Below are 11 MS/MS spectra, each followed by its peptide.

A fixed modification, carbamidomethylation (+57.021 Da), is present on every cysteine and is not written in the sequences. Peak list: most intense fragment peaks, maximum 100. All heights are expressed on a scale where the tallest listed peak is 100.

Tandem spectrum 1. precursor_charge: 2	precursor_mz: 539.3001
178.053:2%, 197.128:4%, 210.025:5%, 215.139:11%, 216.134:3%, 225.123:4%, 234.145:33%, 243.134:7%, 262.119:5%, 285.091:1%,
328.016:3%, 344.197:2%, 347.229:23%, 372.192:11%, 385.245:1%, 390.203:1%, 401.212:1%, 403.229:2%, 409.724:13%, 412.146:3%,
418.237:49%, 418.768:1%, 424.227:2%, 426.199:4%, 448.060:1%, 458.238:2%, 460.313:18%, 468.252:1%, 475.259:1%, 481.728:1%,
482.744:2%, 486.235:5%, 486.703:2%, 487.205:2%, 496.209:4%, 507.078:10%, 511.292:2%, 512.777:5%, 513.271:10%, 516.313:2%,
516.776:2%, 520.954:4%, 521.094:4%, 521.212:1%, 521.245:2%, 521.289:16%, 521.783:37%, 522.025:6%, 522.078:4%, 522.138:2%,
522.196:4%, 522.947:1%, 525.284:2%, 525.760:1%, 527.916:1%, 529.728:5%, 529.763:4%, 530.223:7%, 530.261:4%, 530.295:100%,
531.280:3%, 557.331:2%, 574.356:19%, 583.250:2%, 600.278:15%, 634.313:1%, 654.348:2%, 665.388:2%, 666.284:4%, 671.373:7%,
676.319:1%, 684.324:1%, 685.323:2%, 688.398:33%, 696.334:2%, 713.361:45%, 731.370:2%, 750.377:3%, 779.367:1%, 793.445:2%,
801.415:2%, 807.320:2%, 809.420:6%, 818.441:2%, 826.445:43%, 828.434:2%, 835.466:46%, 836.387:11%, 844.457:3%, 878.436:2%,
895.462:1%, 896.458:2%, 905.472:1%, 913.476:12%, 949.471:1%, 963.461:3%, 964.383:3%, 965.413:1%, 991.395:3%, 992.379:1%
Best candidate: EIFNNLLSK
How sure: almost certain
Next best: n/a
Error: -0.9 ppm; Intensity explained: 67%; Bond coverage: 6 of 8; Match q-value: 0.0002; From protein: Catabolite control protein A (ccpA, P67655)
Annotated peaks: 234.145 -> y2, 347.229 -> y3, 460.313 -> y4, 574.356 -> y5, 688.398 -> y6, 835.466 -> y7, 418.237 -> y7(2+), 243.134 -> b2, 390.203 -> b3, 731.370 -> b6, 844.457 -> b7, 216.134 -> y2-H2O, 557.331 -> y5-NH3, 671.373 -> y6-NH3, 818.441 -> y7-NH3, 409.724 -> y7-NH3(2+), 225.123 -> b2-H2O, 372.192 -> b3-H2O, 486.235 -> b4-H2O, 600.278 -> b5-H2O, 713.361 -> b6-H2O, 826.445 -> b7-H2O, 913.476 -> b8-H2O, 215.139 -> a2, 530.295 -> p-H2O(2+), 262.119 -> internal FN

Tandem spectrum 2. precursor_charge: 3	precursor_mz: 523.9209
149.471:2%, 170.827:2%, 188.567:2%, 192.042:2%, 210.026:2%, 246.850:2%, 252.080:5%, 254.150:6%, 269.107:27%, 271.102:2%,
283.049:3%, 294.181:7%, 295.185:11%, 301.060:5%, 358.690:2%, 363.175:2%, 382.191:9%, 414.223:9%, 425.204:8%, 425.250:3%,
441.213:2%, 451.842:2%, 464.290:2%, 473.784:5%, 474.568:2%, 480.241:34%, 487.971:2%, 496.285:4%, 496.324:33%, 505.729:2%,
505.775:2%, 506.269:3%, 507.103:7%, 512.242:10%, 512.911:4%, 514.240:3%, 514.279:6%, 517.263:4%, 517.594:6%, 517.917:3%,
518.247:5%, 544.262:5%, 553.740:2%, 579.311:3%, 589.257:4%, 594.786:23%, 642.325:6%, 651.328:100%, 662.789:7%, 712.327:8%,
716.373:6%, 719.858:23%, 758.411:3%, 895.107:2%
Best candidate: MHITNQEHDAFVK
How sure: almost certain
Next best: n/a
Error: +0.2 ppm; Intensity explained: 61%; Bond coverage: 11 of 12; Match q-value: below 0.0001
Annotated peaks: 464.290 -> y4, 579.311 -> y5, 716.373 -> y6, 358.690 -> y6(2+), 544.262 -> y9(2+), 594.786 -> y10(2+), 651.328 -> y11(2+), 719.858 -> y12(2+), 480.241 -> y12(3+), 269.107 -> b2, 382.191 -> b3, 363.175 -> b6(2+), 553.740 -> b9(2+), 589.257 -> b10(2+), 662.789 -> b11(2+), 712.327 -> b12(2+), 642.325 -> y11-H2O(2+), 517.917 -> p-H2O(3+), 518.247 -> p-NH3(3+)

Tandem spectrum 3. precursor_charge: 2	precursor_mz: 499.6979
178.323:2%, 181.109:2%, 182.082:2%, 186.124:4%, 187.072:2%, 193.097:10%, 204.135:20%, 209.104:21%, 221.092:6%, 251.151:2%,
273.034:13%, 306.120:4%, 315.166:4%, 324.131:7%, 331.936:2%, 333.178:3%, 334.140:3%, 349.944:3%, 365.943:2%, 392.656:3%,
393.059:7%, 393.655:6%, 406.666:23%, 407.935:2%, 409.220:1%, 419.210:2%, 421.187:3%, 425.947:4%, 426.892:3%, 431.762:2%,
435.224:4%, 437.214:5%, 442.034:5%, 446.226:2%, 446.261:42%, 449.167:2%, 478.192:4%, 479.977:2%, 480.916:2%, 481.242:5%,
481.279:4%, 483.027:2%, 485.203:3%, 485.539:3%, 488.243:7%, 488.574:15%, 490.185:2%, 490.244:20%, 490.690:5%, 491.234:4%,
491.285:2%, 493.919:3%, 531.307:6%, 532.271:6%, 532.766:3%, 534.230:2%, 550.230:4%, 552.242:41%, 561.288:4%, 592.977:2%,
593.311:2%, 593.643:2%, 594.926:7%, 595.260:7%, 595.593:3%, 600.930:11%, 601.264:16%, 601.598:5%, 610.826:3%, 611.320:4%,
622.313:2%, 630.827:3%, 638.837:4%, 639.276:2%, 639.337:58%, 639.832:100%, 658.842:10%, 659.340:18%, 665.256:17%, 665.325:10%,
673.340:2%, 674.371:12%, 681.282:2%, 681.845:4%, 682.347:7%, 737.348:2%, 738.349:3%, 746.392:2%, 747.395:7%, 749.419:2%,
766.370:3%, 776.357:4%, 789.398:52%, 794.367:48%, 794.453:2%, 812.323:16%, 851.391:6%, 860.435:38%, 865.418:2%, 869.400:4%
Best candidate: DAFDENCK
How sure: highly likely
Next best: n/a
Error: +0.1 ppm; Intensity explained: 9%; Bond coverage: 4 of 7; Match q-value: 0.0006; From protein: Bacilliredoxin SAV1428 (SAV1428, Q99U60)
Annotated peaks: 421.187 -> y3, 550.230 -> y4, 665.256 -> y5, 812.323 -> y6, 406.666 -> y6(2+), 187.072 -> b2, 334.140 -> b3, 449.167 -> b4, 324.131 -> y5-H2O(2+), 490.690 -> p-H2O(2+)

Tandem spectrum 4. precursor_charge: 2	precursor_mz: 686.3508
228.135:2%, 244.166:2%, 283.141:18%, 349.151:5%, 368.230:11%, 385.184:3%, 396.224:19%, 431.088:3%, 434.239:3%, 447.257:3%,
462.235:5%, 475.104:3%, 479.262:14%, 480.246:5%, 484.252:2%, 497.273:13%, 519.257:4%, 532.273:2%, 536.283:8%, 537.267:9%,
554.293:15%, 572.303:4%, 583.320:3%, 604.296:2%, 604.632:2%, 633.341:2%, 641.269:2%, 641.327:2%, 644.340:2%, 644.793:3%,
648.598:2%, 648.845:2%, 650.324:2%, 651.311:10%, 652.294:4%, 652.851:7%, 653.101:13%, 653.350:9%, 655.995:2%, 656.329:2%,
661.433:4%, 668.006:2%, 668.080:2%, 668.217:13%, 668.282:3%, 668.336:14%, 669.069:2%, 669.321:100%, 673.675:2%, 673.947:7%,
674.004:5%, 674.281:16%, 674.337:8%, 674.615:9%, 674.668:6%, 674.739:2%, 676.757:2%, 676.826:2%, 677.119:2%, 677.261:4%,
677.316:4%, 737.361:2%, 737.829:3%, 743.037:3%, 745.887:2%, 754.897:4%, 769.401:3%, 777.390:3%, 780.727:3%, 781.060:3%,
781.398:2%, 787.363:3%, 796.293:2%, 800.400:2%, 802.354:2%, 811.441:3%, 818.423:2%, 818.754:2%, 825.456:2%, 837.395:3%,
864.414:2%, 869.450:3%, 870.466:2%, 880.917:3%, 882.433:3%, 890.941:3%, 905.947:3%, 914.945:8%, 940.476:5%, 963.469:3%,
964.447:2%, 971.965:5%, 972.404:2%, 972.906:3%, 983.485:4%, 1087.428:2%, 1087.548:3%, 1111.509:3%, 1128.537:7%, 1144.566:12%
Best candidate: NLGFDTYFAVPK
How sure: highly likely
Next best: n/a
Error: -0.0 ppm; Intensity explained: 7%; Bond coverage: 5 of 11; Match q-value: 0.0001
Annotated peaks: 244.166 -> y2, 825.456 -> y7, 940.476 -> y8, 1087.548 -> y9, 1144.566 -> y10, 228.135 -> b2, 1128.537 -> b10, 462.235 -> y8-NH3(2+), 1111.509 -> b10-NH3

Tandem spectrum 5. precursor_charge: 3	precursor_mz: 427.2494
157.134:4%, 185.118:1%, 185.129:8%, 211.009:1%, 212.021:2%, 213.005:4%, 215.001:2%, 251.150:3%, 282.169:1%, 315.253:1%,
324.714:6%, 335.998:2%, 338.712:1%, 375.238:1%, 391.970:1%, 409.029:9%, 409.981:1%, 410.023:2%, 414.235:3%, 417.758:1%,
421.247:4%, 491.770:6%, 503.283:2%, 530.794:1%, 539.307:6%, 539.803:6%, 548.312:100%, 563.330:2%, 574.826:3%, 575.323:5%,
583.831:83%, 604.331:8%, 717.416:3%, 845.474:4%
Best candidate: IALHQLTENIK
How sure: almost certain
Next best: n/a
Error: -2.5 ppm; Intensity explained: 87%; Bond coverage: 7 of 10; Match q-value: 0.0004
Annotated peaks: 503.283 -> y4, 604.331 -> y5, 717.416 -> y6, 845.474 -> y7, 491.770 -> y8(2+), 548.312 -> y9(2+), 583.831 -> y10(2+), 185.129 -> b2, 563.330 -> b5, 282.169 -> b5(2+), 338.712 -> b6(2+), 414.235 -> y7-H2O(2+), 539.307 -> y9-H2O(2+), 539.803 -> y9-NH3(2+), 574.826 -> y10-H2O(2+), 575.323 -> y10-NH3(2+), 157.134 -> a2, 421.247 -> p-H2O(3+), 251.150 -> internal LH

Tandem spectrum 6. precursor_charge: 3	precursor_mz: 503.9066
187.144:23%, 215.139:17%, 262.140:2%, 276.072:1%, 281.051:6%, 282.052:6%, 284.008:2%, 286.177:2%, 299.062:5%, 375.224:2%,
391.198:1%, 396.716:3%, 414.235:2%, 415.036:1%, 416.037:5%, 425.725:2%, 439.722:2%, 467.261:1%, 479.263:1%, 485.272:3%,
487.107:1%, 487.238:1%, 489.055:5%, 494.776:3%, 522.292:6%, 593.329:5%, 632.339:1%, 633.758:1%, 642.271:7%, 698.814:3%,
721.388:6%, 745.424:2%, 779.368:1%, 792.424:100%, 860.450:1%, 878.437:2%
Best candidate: LLDHMFENEAYK
How sure: highly likely
Next best: n/a
Error: +0.7 ppm; Intensity explained: 5%; Bond coverage: 3 of 11; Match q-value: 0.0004
Annotated peaks: 642.271 -> y10(2+), 698.814 -> y11(2+), 479.263 -> b4, 633.758 -> y10-NH3(2+)

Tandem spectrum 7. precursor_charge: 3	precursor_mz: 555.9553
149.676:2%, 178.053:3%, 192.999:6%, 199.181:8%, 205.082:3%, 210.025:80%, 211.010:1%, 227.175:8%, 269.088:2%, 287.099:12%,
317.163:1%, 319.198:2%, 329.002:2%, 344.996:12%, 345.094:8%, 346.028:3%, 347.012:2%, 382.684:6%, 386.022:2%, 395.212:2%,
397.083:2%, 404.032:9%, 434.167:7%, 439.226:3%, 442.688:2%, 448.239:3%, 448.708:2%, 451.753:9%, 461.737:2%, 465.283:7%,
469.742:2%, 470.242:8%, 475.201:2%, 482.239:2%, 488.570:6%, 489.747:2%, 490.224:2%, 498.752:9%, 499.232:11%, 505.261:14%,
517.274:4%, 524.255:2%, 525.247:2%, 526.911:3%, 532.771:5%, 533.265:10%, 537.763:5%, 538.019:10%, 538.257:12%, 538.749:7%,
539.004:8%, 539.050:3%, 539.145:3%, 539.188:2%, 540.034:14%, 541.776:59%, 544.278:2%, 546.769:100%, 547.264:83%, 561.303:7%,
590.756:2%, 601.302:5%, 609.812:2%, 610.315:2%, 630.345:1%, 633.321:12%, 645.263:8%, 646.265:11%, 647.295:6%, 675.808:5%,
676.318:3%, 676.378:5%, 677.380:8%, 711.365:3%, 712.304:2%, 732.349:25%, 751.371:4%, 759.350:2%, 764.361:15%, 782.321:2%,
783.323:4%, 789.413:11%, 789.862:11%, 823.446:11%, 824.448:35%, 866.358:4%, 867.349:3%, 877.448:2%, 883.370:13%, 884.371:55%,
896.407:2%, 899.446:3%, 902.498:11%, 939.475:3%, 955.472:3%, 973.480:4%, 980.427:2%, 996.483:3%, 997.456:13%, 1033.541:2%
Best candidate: LGGYAVDLLMQGETAK
How sure: highly likely
Next best: n/a
Error: -0.2 ppm; Intensity explained: 10%; Bond coverage: 7 of 15; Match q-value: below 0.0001; From protein: ATP-dependent 6-phosphofructokinase (pfkA, P65694)
Annotated peaks: 319.198 -> y3, 448.239 -> y4, 505.261 -> y5, 633.321 -> y6, 317.163 -> y6(2+), 764.361 -> y7, 382.684 -> y7(2+), 877.448 -> y8, 439.226 -> y8(2+), 561.303 -> b6, 789.413 -> b8, 902.498 -> b9, 1033.541 -> b10, 544.278 -> y10-H2O(2+)

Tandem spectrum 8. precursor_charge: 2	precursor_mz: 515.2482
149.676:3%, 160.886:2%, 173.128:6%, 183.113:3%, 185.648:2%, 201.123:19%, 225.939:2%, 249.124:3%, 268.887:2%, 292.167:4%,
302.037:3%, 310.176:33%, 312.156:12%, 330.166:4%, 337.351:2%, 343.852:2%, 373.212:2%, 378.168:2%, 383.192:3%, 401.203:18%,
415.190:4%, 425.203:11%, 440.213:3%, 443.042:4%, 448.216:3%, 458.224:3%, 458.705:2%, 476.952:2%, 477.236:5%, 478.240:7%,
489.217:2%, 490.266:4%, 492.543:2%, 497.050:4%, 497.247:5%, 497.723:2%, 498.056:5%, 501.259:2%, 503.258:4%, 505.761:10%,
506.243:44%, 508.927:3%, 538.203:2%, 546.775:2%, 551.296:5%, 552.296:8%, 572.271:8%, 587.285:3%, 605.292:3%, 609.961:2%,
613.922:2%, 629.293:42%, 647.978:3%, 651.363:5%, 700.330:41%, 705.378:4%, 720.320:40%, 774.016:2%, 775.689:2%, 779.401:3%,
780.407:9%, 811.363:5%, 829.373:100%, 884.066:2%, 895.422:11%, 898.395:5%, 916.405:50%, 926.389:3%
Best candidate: ISEAGFDYK
How sure: almost certain
Next best: n/a
Error: +0.4 ppm; Intensity explained: 75%; Bond coverage: 7 of 8; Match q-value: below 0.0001
Annotated peaks: 310.176 -> y2, 425.203 -> y3, 572.271 -> y4, 629.293 -> y5, 700.330 -> y6, 829.373 -> y7, 415.190 -> y7(2+), 916.405 -> y8, 458.705 -> y8(2+), 201.123 -> b2, 330.166 -> b3, 401.203 -> b4, 458.224 -> b5, 605.292 -> b6, 720.320 -> b7, 292.167 -> y2-H2O, 811.363 -> y7-H2O, 898.395 -> y8-H2O, 183.113 -> b2-H2O, 312.156 -> b3-H2O, 383.192 -> b4-H2O, 440.213 -> b5-H2O, 587.285 -> b6-H2O, 173.128 -> a2, 506.243 -> p-H2O(2+)

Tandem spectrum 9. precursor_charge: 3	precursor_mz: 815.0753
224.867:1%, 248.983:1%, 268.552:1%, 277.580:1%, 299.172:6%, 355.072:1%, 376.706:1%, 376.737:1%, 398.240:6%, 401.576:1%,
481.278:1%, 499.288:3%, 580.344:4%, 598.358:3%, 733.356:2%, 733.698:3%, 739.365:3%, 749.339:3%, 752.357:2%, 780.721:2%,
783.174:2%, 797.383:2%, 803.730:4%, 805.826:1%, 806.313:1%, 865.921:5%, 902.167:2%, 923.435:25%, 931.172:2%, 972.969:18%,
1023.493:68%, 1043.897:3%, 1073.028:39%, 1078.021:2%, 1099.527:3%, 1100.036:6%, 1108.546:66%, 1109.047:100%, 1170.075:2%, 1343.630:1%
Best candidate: NIAVTVDNLGEFVGTVEESNHAK
How sure: highly likely
Next best: n/a
Error: +0.6 ppm; Intensity explained: 89%; Bond coverage: 7 of 22; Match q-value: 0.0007
Annotated peaks: 752.357 -> y14(2+), 865.921 -> y16(2+), 923.435 -> y17(2+), 972.969 -> y18(2+), 1023.493 -> y19(2+), 1073.028 -> y20(2+), 1108.546 -> y21(2+), 739.365 -> y21(3+), 299.172 -> b3, 398.240 -> b4, 499.288 -> b5, 598.358 -> b6, 1100.036 -> y21-NH3(2+), 481.278 -> b5-H2O, 580.344 -> b6-H2O, 1109.047 -> y21(2+) iso1

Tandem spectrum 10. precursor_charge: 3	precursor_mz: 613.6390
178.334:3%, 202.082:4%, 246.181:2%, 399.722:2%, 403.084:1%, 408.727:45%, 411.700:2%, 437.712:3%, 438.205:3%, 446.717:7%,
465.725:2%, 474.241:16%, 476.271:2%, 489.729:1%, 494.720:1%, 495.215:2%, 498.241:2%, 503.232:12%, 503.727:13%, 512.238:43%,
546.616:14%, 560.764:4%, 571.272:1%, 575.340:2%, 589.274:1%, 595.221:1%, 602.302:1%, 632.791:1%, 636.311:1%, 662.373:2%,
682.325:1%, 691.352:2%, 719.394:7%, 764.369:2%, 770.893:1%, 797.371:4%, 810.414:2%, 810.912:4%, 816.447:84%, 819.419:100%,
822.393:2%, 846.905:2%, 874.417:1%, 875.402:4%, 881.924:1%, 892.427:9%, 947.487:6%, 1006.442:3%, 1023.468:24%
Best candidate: SNPSHIGAQMPGSVTEVK
How sure: almost certain
Next best: n/a
Error: -2.2 ppm; Intensity explained: 92%; Bond coverage: 12 of 17; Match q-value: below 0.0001; From protein: Pyruvate carboxylase (pycA, A0A0H3JRU9)
Annotated peaks: 246.181 -> y2, 476.271 -> y4, 575.340 -> y5, 662.373 -> y6, 719.394 -> y7, 816.447 -> y8, 408.727 -> y8(2+), 947.487 -> y9, 602.302 -> y12(2+), 770.893 -> y15(2+), 819.419 -> y16(2+), 546.616 -> y16(3+), 202.082 -> b2, 636.311 -> b6, 764.369 -> b8, 892.427 -> b9, 446.717 -> b9(2+), 1023.468 -> b10, 512.238 -> b10(2+), 560.764 -> b11(2+), 589.274 -> b12(2+), 632.791 -> b13(2+), 682.325 -> b14(2+), 797.371 -> b16(2+), 846.905 -> b17(2+), 399.722 -> y8-H2O(2+), 810.414 -> y16-H2O(2+), 810.912 -> y16-NH3(2+), 874.417 -> b9-H2O, 875.402 -> b9-NH3, 437.712 -> b9-H2O(2+), 438.205 -> b9-NH3(2+), 1006.442 -> b10-NH3, 503.232 -> b10-H2O(2+), 503.727 -> b10-NH3(2+), 571.272 -> internal PGSVTE

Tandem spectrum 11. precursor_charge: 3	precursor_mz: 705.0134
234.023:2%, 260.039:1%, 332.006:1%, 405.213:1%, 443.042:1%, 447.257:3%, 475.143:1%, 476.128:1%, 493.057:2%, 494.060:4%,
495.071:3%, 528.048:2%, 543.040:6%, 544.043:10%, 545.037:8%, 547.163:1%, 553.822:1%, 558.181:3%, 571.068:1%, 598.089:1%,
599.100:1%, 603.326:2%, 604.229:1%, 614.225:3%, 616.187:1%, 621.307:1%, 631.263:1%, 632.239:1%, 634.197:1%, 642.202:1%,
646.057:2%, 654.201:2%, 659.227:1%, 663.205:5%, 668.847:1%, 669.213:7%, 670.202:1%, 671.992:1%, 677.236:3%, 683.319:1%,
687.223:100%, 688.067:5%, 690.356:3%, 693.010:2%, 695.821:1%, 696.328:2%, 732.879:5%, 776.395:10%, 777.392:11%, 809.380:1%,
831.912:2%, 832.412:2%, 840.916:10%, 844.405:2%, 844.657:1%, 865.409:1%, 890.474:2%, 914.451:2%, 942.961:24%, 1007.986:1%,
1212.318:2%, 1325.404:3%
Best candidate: VEGFESGADDYIVKPFSPR
How sure: highly likely
Next best: n/a
Error: +0.9 ppm; Intensity explained: 21%; Bond coverage: 9 of 18; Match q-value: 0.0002
Annotated peaks: 603.326 -> y5, 553.822 -> y9(2+), 668.847 -> y11(2+), 732.879 -> y13(2+), 776.395 -> y14(2+), 840.916 -> y15(2+), 914.451 -> y16(2+), 942.961 -> y17(2+), 671.992 -> y18(3+), 831.912 -> y15-H2O(2+), 832.412 -> y15-H2O(2+) iso1

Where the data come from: Derived from Staphylococcus aureus. Activity-based protein profiling was used to find active retaining glycosidases in methicillin-resistant Staphylococcus aureus as possible drug targets. Live USA300 JE2 cells were labelled with a cocktail of three biotinylated glycosidase probes or with DMSO vehicle, in three biological replicates, and the probe-bound proteins were enriched on streptavidin and identified by LC-MS/MS. Candidate enzymes were then tested by CRISPRi silencing for growth, biofilm formation and virulence. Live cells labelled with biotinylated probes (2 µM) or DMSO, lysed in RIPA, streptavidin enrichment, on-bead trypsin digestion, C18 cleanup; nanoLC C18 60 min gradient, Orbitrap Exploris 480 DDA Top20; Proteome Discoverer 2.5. Recorded for this sample: strain: USA300 JE2; material: cells; medium: tryptic soy agar with 100 mM MgCl2; time: 24 h growth; extract: streptavidin enrichment of probe-labelled proteins. Protease used: trypsin. Fragment ions were generated by CID.